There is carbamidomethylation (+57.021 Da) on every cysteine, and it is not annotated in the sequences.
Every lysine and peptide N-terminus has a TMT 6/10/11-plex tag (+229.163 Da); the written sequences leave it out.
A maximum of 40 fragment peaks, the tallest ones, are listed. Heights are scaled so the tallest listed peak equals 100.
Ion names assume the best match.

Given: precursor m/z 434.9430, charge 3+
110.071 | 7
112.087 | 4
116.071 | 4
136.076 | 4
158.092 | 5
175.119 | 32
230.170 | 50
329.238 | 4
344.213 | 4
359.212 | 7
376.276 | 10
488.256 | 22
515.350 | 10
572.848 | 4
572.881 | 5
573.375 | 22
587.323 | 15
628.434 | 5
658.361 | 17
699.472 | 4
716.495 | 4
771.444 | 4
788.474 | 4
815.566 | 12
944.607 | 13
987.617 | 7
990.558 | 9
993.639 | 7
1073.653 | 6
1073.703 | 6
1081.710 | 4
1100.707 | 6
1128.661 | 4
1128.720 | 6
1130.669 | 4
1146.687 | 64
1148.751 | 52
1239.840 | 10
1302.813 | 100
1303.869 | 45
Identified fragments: y1+ at 175.119, y4+ at 716.495, y5+ at 815.566, y6+ at 944.607, b1+ at 359.212, b2+ at 488.256, b3+ at 587.323, b4+ at 658.361, b5+ at 771.444, y1-NH3+ at 158.092, y2-NH3+ at 515.350, y3-NH3+ at 628.434, y4-NH3+ at 699.472, p+ at 1302.813, Imm-R-NH3 at 112.087, tag ion at 230.170
Sequences that fit:
1) EEVAIKR | high
Mods: only the fixed ones
Formula: C52[13C]8H105N13[15N]2O16
Calculated monoisotopic mass: 1301.8073 Da
Precursor error: -0.1 ppm
Share of listed intensity explained: 51%
Bonds covered: 6 of 6
Organism: Homo sapiens
Order not shown by the fragments: none

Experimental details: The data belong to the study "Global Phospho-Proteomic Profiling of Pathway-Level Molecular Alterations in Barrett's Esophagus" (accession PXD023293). Sampled organism(s): Homo sapiens. Recorded for this sample: material: esophageal biopsy; multiplexed: Barrett's esophagus, paired adjacent normal and non-Barrett's control biopsies. Enzymatic digestion was performed using trypsin. Note that the instrument was Q Exactive HF-X. Fragment m/z values are singly charged equivalents where a charge could be assigned, and as recorded otherwise.